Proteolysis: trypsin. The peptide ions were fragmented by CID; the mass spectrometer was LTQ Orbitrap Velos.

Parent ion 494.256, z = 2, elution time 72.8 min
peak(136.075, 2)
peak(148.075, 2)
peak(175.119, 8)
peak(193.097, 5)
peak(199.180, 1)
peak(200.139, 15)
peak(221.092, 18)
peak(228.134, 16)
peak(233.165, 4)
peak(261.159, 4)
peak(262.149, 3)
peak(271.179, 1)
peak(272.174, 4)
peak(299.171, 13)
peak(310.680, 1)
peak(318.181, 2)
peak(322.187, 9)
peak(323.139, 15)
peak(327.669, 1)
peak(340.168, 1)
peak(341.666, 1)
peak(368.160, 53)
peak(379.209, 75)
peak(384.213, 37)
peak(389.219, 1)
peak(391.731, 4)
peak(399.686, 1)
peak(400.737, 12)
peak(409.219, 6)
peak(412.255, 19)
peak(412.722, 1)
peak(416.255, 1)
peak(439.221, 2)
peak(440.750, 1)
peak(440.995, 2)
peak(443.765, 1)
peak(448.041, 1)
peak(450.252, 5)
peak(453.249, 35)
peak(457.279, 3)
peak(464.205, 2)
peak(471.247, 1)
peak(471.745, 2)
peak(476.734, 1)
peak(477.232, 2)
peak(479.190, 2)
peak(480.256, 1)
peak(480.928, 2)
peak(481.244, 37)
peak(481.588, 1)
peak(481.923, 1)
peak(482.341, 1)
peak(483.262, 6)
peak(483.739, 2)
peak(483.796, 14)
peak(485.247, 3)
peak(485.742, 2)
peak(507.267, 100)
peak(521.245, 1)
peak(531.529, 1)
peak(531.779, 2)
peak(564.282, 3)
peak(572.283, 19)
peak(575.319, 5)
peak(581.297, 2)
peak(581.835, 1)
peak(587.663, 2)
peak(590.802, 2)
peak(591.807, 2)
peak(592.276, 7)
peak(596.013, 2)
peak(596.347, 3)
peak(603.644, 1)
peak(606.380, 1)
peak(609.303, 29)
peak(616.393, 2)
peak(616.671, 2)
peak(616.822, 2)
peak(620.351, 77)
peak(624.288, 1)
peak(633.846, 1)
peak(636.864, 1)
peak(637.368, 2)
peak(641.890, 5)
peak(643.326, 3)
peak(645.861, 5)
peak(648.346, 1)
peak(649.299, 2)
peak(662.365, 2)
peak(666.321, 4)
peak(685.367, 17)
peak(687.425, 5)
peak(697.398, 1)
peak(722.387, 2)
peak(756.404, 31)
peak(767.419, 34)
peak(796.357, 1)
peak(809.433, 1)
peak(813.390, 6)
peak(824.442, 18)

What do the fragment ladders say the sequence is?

Given a precursor m/z of 494.256 and a charge of 2+, the neutral mass equals 986.497 Da.

y ions: C-terminus first, starting mass water plus a proton (19.018):
y1 175.119: +156.101 = R
y2 322.187: +147.068 = F
y3 379.209: +57.022 = G
y4 507.267: +128.058 = Q
y5 620.351: +113.084 = L/I
y6 767.419: +147.068 = F
y7 824.442: +57.023 = G
From the final y ion to the full peptide (MH+): 163.06 = Y

b ladder, read from the N-terminal end, beginning with a proton (1.007):
b2 221.092: +220.085 = maybe G + Y; order not shown
b3 368.160: +147.068 = F
b4 481.244: +113.084 = L/I
b5 609.303: +128.059 = Q
b6 666.321: +57.018 = G
b7 813.390: +147.069 = F
Going from the last b ion to the whole peptide (MH+ minus water): 156.10 = R

Peptide: YGFIQGFR | calculated mass: 986.497 Da. The ladders do not distinguish L from I.

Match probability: 0.99
Fragment ions:
175.12	y1
322.19	y2
379.21	y3
507.27	y4
620.35	y5
310.68	y5++
767.42	y6
384.21	y6++
824.44	y7
412.72	y7++
221.09	b2
368.16	b3
481.24	b4
609.30	b5
666.32	b6
813.39	b7
592.28	b5-NH3
649.30	b6-NH3
193.10	a2
340.17	a3
453.25	a4
485.25	precursor-H2O++
485.74	precursor-NH3++
233.17	internal FI-CO
261.16	internal FI
299.17	internal IQG
318.18	internal GFI
389.22	internal FIQ
136.08	Y immonium